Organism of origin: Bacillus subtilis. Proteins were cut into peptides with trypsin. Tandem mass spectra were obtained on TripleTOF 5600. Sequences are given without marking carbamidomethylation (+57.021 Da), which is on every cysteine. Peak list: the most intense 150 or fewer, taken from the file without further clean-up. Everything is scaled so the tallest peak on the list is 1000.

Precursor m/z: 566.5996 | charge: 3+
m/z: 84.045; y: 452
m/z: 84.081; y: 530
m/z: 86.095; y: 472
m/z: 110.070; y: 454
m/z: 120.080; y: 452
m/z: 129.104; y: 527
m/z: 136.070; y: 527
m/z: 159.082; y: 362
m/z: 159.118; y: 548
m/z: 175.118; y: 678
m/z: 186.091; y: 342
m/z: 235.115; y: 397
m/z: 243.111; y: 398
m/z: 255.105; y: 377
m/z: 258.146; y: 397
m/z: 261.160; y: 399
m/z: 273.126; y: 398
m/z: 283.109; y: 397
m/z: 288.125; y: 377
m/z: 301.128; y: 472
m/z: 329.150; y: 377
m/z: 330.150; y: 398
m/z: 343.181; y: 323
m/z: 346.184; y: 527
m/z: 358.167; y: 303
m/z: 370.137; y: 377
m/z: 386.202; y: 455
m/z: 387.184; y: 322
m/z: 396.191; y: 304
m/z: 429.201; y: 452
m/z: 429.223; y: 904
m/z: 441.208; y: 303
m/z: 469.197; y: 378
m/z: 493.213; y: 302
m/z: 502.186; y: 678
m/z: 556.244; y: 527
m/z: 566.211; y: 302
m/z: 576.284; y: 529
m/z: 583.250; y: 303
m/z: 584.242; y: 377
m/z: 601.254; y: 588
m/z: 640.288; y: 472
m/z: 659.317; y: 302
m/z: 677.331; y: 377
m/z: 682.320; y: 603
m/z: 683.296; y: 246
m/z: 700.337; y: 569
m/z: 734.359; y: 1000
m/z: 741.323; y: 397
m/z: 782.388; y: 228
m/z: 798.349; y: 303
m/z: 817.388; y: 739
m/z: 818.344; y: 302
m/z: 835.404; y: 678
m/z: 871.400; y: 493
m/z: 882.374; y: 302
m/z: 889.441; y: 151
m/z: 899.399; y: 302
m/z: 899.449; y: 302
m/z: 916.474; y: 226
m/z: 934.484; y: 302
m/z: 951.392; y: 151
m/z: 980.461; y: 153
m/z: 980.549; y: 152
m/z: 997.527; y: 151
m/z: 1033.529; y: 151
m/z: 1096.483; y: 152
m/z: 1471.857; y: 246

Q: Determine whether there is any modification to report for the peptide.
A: Yes, specifically oxidation on M13.

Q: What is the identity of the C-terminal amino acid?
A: R = arginine.

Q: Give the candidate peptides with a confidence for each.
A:
1) VSGQNDVVTGTFM(ox)GNR, 99%

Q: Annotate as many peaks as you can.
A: [(84.045, "imm. Q-NH3"), (120.080, "imm. F"), (175.118, "y1"), (258.146, "VTG internal"), (329.150, "y3-NH3"), (346.184, "y3"), (441.208, "y8-H2O(2+)"), (469.197, "b5-NH3"), (493.213, "y4"), (576.284, "y5-CH4SO"), (583.250, "b6-H2O"), (584.242, "b6-NH3"), (601.254, "b6"), (640.288, "y5"), (677.331, "y6-CH4SO"), (682.320, "b7-H2O"), (683.296, "b7-NH3"), (700.337, "b7"), (741.323, "y6"), (798.349, "y7"), (835.404, "y8-CH4SO"), (882.374, "y8-NH3"), (899.399, "y8"), (980.461, "y9-H2O")]

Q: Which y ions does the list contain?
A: y1, y3, y4, y5, y6, y7 and y8.

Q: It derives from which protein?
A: Surfactin synthase subunit 1 (srfAA, P27206), residues 265 to 280.